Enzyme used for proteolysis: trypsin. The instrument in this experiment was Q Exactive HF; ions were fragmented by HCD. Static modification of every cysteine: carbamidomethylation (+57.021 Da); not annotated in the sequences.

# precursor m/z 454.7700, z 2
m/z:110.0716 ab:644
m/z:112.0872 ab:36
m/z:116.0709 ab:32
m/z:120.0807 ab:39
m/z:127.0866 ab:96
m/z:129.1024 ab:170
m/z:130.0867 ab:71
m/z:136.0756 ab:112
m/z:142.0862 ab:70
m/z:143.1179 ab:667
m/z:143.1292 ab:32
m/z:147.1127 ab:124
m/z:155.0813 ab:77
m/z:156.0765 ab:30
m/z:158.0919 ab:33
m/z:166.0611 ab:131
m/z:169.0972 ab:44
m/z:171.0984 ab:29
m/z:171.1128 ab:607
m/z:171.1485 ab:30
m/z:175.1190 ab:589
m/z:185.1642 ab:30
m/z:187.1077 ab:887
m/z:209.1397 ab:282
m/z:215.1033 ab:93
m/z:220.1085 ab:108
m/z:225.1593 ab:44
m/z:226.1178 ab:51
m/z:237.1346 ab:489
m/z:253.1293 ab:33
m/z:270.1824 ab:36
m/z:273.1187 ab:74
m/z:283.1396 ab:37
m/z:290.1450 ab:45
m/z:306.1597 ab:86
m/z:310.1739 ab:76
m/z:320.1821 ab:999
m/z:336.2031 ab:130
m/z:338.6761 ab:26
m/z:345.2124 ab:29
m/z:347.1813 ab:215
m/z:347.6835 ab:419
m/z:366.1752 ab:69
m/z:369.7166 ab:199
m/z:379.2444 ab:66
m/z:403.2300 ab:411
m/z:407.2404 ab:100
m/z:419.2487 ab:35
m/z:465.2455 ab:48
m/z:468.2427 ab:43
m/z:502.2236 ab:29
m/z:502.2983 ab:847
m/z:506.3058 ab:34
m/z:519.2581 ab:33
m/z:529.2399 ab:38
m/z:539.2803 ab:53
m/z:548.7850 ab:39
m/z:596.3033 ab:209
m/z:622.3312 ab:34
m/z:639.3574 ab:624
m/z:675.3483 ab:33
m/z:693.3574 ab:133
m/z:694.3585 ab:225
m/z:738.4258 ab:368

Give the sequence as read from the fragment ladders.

For the precursor at m/z 454.7700 in charge state 2+, the neutral mass is 907.525 Da.

In the y series, reading runs from the C-terminus and begins at water plus a proton (19.018):
y1 175.1190: +156.1012 = R
y2 290.1450: +115.0260 = D
y3 403.2300: +113.0850 = L/I
y4 502.2983: +99.0683 = V
y5 639.3574: +137.0591 = H
y6 738.4258: +99.0684 = V
Subtract the last y ion from the whole peptide (MH+): 170.11 = a gap consistent with A + V, or G + L/I

b ions in order from the N-terminus, measured from a proton (1.007):
b2 171.1128: +170.1055 = a gap consistent with A + V, or G + L/I
b3 270.1824: +99.0696 = V
b4 407.2404: +137.0580 = H
b5 506.3058: +99.0654 = V
Gap between the last b ion and the whole peptide (MH+, less water): 384.22 = a gap that this step does not resolve

From these steps alone: [170.1055]VHVLDR. L stands for leucine or isoleucine, which have the same mass.

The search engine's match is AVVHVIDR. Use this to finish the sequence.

Gap 170.1055 -> AV (170.106)
Total: 907.524 Da calculated, 907.525 Da from the precursor.

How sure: very high
Ion assignments: 320.1821 (y5++) | 502.2983 (y4+) | 143.1179 (a2+) | 110.0716 (imm. H) | 639.3574 (y5+) | 171.1128 (b2+) | 175.1190 (y1+) | 237.1346 (internal-VH) | 403.2300 (y3+) | 738.4258 (y6+) | 209.1397 (internal-VH-CO) | 369.7166 (y6++) | 336.2031 (internal-VVH) | 407.2404 (b4+) | 273.1187 (y2-NH3+) | 379.2444 (a4+) | 465.2455 (internal-HVID) | 290.1450 (y2+) | 112.0872 (imm. R-NH3) | 270.1824 (b3+) | 419.2487 (y7++) | 622.3312 (y5-NH3+) | 506.3058 (b5+) | 158.0919 (y1-NH3+)
Probable second peptide in the scan: DVPGAGTYK [z=2] - 147.1127 (y1+) | 215.1033 (b2+) | 310.1739 (y2+) | 468.2427 (y4+) | 539.2803 (y5+) | 596.3033 (y6+) | 693.3574 (y7+)